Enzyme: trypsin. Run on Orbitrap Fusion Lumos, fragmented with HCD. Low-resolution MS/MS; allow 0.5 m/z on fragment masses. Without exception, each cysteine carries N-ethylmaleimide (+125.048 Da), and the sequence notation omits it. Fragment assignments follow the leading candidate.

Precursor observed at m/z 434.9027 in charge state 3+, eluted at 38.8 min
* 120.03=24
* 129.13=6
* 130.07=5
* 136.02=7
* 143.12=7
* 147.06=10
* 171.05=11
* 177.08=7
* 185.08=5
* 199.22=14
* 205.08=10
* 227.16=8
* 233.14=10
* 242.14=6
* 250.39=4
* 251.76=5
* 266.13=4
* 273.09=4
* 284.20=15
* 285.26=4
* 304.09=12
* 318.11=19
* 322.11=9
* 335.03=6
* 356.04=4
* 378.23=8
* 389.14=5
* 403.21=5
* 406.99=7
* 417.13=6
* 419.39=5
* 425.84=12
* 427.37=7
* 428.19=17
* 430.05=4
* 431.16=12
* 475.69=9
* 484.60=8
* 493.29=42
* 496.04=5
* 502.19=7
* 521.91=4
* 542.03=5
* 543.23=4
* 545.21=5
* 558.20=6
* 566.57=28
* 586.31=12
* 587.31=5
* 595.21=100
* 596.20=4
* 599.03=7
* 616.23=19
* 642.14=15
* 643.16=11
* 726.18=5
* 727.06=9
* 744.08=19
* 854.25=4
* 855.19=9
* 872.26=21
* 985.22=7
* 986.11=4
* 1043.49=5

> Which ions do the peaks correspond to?
147.06,y1 +K
284.20,y2 +H
502.19,y4 +AF
251.76,y4^2
616.23,y5 +N
493.29,y8^2 +LQQ
566.57,y9^2 +F
595.21,y10^2 +G
171.05,b2 +LG
318.11,b3 +F
266.13,y2-H2O
403.21,a4
431.16,y3 or b4
872.26,y7 or b8
120.03,immonium F

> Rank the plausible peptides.
1) LGFLQQNAFHK | high, 99%

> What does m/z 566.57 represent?
m/z 566.57 is identified as y9^2, representing the last 9 residues (FLQQNAFHK), charge 2+.

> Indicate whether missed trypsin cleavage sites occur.
It has none.